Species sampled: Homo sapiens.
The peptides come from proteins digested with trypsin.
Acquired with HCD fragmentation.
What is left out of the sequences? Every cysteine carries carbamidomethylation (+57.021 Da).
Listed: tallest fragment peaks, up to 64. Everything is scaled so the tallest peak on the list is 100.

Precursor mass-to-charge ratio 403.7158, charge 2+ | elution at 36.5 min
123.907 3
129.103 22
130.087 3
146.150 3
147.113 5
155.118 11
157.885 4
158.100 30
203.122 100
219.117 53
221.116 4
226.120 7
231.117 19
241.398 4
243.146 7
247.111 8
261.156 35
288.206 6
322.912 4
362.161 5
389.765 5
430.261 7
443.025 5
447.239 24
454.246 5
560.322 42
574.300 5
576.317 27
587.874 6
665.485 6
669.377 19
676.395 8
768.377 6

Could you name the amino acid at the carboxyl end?
K = lysine.

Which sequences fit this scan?
M[Oxidation]VLWNK [98%]

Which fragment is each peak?
129.103: y1-H2O, 130.087: y1-NH3, 147.113: y1, 219.117: a2, 243.146: y2-H2O, 247.111: b2, 261.156: y2, 447.239: y3, 560.322: y4

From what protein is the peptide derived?
StAR-related lipid transfer protein 3 (STARD3, Q14849), residues 307 to 312.

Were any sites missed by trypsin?
The peptide contains none.

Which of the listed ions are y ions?
y1, y2, y3 and y4.

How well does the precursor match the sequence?
That is an error of +1.7 ppm, since the calculated m/z is 403.7151.